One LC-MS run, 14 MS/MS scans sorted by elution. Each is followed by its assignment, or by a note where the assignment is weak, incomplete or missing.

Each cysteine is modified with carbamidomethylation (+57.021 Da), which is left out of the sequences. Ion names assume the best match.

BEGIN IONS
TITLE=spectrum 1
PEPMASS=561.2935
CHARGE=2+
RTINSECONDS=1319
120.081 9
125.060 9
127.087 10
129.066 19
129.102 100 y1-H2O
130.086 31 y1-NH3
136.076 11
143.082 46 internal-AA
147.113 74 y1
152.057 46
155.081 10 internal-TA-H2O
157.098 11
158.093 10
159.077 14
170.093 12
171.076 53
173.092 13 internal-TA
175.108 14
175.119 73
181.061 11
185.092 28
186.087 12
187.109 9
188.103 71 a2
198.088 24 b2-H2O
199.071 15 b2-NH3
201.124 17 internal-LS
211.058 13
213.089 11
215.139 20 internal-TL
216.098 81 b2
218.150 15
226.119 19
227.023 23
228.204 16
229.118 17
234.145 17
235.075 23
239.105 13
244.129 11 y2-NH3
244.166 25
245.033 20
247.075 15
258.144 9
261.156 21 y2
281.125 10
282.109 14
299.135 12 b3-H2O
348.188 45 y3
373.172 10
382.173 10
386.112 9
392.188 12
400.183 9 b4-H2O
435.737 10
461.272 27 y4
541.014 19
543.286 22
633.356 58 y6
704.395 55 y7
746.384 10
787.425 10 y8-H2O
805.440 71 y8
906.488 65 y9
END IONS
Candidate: NTTTAATLSNK
Probability correct: 99%
Other possibilities: -
Formula: C45H80N14O19
Mass error: +0.0 ppm
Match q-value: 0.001
Measured neutral mass: 1120.572 Da
Cleavage: one end was not made by the enzyme

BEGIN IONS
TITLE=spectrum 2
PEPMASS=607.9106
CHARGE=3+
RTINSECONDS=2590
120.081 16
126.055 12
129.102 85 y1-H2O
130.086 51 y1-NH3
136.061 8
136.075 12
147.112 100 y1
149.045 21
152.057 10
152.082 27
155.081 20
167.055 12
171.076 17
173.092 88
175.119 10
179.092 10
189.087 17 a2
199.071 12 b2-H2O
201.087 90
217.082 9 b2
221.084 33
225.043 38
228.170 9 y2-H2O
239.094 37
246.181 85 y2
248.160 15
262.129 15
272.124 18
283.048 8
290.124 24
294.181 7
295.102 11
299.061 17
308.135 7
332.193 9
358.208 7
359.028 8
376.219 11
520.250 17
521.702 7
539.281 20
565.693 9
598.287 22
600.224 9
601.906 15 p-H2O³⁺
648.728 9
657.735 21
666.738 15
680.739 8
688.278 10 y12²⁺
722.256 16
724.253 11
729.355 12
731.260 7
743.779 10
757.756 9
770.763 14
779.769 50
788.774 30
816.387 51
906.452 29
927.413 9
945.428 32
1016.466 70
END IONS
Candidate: ESTESSNTTIEDEDVK plus a calcium ion in place of two protons (+37.947 Da), site not determined
Probability correct: 40%
Other possibilities: none of these, 60%
Measured neutral mass: 1820.710 Da

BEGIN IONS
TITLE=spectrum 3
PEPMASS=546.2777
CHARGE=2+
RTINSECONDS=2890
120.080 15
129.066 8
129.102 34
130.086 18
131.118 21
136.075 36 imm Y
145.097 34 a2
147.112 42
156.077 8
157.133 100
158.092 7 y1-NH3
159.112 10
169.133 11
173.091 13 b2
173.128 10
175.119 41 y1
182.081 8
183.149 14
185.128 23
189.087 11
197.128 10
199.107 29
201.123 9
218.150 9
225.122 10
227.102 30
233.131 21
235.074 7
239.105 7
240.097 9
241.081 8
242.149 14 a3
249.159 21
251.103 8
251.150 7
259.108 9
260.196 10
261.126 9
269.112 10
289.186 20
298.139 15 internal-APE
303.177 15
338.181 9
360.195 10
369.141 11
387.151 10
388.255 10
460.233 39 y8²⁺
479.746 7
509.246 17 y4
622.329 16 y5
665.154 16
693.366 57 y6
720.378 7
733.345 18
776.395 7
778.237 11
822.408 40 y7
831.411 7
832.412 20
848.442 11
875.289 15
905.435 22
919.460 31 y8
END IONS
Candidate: TAPEALNYGR
Probability correct: 99%
Other possibilities: -
Formula: C47H74N14O16
Mass error: +0.1 ppm
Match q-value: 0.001
Measured neutral mass: 1090.541 Da
Cleavage: one end was not made by the enzyme

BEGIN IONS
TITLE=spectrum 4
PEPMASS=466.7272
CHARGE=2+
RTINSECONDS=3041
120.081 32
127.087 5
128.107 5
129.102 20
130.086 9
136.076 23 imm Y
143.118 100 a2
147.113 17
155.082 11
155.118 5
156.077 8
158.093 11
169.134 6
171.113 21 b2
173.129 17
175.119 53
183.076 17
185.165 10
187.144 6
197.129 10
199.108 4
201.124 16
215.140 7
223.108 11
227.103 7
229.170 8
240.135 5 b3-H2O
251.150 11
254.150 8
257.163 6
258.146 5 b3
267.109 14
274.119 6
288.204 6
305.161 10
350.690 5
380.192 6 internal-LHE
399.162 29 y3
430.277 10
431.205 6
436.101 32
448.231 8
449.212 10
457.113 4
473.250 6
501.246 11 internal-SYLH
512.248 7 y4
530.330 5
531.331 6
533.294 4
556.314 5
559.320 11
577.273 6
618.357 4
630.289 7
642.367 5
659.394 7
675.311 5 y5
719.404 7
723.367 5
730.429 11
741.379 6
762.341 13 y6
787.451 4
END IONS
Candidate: GLSYLHEN
Probability correct: 55%
Other possibilities: none of these, 45%
Measured neutral mass: 931.440 Da

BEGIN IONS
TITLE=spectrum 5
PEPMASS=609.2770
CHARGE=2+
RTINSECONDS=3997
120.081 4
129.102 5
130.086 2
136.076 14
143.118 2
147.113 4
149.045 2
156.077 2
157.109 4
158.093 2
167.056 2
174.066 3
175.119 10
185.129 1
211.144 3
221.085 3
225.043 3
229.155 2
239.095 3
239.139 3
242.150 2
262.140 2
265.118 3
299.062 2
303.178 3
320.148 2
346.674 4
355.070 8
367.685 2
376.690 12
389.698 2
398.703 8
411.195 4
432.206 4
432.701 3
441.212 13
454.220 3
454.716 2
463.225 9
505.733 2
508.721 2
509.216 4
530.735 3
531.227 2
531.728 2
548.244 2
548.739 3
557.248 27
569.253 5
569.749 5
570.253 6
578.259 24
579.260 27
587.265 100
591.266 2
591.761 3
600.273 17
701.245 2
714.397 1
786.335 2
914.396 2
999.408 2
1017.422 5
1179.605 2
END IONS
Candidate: no reliable match
Measured neutral mass: 1216.539 Da

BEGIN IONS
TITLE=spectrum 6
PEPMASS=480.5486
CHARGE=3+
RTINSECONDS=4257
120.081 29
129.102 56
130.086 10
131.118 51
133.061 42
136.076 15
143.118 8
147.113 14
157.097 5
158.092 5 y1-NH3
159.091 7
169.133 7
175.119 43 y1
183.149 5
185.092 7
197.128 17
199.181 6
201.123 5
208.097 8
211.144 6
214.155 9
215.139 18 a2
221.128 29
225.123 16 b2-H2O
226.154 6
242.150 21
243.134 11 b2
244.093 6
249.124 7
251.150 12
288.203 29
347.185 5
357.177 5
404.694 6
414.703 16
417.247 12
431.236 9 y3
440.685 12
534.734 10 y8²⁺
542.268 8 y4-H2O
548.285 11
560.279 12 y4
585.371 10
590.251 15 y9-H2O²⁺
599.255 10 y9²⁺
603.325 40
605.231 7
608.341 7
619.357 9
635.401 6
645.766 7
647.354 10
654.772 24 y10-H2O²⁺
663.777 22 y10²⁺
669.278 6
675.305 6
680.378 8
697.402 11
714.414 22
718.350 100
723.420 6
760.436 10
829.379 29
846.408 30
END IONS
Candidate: LEELELDEQQR with a calcium ion in place of two protons (+37.947 Da) (unlocalised)
Probability correct: 90%
Other possibilities: -
Measured neutral mass: 1438.624 Da

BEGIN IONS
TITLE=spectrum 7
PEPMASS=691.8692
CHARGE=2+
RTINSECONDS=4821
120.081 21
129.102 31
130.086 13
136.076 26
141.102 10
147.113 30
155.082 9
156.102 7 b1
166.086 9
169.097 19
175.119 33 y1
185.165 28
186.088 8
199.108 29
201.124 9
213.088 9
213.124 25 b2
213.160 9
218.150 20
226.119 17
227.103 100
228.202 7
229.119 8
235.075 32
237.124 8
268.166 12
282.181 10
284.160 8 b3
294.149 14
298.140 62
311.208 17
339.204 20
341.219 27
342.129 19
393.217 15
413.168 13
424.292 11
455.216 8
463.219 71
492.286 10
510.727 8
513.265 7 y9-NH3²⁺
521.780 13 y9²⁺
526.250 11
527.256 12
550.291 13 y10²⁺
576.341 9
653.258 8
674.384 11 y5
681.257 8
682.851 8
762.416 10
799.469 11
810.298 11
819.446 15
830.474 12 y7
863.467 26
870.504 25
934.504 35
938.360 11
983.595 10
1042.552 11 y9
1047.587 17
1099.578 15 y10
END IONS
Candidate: [Acetyl]-LGAGPDGVEEIKR
Probability correct: 40%
Other possibilities: none of these, 60%
Measured neutral mass: 1381.724 Da

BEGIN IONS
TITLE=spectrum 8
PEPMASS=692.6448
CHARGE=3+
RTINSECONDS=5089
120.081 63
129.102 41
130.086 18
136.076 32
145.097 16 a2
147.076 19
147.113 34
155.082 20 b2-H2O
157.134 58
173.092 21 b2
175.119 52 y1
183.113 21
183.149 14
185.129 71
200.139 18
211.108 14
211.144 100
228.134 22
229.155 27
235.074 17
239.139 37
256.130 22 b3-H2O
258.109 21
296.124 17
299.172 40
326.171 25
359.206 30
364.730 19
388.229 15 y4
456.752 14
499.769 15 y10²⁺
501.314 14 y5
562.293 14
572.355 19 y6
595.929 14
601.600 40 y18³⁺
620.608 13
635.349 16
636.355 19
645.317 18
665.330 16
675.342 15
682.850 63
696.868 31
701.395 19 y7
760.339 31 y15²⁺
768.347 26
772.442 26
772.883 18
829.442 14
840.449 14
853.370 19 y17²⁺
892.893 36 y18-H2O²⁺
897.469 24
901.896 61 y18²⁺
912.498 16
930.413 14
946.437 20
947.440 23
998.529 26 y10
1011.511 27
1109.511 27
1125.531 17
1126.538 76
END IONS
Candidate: ATTPADGEEPAPEAEALAAAR plus a calcium ion in place of two protons (+37.947 Da), site not determined
Probability correct: 90%
Other possibilities: -
Measured neutral mass: 2074.913 Da

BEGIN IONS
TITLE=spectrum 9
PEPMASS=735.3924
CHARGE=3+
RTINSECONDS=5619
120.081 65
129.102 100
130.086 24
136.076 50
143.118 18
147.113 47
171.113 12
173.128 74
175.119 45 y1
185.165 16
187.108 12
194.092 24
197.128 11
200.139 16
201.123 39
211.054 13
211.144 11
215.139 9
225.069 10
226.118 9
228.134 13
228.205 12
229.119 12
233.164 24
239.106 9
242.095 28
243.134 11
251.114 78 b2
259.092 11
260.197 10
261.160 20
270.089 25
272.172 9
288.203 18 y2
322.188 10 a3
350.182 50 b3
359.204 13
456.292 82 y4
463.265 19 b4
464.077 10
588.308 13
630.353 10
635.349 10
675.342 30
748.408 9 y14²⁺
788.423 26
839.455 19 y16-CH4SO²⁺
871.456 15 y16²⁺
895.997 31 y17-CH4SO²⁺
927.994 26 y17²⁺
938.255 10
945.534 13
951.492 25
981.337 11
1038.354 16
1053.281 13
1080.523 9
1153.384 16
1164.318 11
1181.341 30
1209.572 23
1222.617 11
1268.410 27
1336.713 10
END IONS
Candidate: [Acetyl]-AHVIVM[Oxidation]AATNRPNSIDPALR
Probability correct: 40%
Other possibilities: none of these, 60%
Measured neutral mass: 2203.155 Da

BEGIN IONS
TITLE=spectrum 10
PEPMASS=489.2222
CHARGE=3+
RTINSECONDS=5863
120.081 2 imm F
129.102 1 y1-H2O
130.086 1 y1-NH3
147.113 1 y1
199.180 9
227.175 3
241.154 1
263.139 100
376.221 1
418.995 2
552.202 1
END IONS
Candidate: EGFVEYTEQVVK with a calcium ion in place of two protons (+37.947 Da); the site is not settled
Probability correct: 40%
Other possibilities: none of these, 60%
Measured neutral mass: 1464.645 Da

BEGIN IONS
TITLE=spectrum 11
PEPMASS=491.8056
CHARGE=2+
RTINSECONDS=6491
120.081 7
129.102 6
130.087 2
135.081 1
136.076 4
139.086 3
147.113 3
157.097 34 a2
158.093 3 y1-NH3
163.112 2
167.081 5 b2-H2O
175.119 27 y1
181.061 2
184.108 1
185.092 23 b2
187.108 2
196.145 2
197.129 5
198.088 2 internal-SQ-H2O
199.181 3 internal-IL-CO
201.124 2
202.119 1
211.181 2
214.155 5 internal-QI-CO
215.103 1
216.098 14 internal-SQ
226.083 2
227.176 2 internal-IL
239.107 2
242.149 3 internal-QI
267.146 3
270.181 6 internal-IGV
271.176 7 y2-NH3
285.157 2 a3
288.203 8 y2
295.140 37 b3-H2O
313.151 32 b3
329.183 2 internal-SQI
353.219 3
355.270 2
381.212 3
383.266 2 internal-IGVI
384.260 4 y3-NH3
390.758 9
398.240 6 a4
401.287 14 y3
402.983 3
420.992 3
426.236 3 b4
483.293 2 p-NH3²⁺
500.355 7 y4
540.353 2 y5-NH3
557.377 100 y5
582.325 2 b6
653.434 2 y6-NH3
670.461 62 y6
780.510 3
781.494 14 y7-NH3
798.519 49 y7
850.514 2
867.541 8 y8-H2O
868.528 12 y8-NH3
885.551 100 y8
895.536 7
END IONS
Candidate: PSQIGVILR
Probability correct: 99%
Other possibilities: -
Formula: C44H79N13O12
Mass error: -0.5 ppm
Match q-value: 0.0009
Measured neutral mass: 981.597 Da
Cleavage: one end was not made by the enzyme

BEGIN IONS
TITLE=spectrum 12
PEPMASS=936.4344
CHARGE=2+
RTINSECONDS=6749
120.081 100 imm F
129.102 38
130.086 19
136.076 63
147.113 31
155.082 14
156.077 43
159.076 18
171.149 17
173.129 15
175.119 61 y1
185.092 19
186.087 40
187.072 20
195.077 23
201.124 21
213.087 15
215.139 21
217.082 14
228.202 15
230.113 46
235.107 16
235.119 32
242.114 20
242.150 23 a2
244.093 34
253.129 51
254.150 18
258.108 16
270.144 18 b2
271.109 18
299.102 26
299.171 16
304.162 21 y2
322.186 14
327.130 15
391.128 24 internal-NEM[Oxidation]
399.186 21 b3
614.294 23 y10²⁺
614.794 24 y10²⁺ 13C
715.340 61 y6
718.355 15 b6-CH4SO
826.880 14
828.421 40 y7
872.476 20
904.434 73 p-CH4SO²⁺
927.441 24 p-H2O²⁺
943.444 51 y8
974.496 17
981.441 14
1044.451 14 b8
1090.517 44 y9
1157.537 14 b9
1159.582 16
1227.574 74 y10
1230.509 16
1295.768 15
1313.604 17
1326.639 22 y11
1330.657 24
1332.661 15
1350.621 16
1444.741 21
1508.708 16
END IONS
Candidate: [Acetyl]-INEM[Oxidation]VHFDLPGQEER
Probability correct: 75%
Other possibilities: none of these, 25%
Measured neutral mass: 1870.854 Da

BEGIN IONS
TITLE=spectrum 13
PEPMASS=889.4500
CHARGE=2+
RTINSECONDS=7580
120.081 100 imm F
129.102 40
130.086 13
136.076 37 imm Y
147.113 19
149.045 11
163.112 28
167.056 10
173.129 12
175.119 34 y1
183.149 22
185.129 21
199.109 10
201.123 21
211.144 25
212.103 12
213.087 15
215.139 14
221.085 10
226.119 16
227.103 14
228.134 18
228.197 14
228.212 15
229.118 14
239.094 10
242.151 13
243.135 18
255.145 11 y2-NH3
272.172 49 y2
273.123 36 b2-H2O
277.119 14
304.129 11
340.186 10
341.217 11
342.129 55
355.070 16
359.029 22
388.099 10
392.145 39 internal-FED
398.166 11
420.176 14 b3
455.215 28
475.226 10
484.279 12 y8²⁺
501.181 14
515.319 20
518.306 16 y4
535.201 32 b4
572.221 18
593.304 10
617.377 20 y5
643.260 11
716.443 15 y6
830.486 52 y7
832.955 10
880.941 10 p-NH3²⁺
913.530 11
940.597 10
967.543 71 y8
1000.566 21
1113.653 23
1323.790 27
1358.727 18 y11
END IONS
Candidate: [Acetyl]-TFEDYLHNVVFVPR
Probability correct: 90%
Other possibilities: -
Formula: C84H120N20O23
Mass error: +1.1 ppm
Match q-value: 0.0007
Measured neutral mass: 1776.885 Da

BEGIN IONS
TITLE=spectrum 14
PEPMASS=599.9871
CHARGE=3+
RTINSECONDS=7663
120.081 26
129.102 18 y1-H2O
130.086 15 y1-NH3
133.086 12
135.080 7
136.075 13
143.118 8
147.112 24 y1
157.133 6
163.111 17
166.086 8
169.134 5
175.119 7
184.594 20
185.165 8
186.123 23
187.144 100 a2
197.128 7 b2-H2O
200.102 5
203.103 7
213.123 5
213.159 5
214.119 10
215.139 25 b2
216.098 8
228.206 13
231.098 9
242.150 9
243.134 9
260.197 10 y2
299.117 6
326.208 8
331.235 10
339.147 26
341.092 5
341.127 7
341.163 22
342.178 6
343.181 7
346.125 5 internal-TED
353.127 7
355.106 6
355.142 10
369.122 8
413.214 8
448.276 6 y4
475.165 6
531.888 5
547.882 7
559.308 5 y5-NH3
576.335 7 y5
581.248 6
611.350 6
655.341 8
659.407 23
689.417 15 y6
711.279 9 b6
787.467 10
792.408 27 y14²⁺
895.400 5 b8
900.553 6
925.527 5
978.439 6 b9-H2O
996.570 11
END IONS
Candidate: TLTEDEIATILQSTLK with a sodium ion in place of a proton (+21.982 Da) (unlocalised)
Probability correct: 90%
Other possibilities: -
Measured neutral mass: 1796.939 Da

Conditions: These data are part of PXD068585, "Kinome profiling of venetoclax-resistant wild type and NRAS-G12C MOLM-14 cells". The sample is from Homo sapiens. Conditions of this sample: strain: MOLM-14; material: cells; genotype: NRAS G12C; extract: multiplexed kinase inhibitor bead enrichment. Proteins were subjected to digestion with trypsin. Measured on Q Exactive HF (HCD).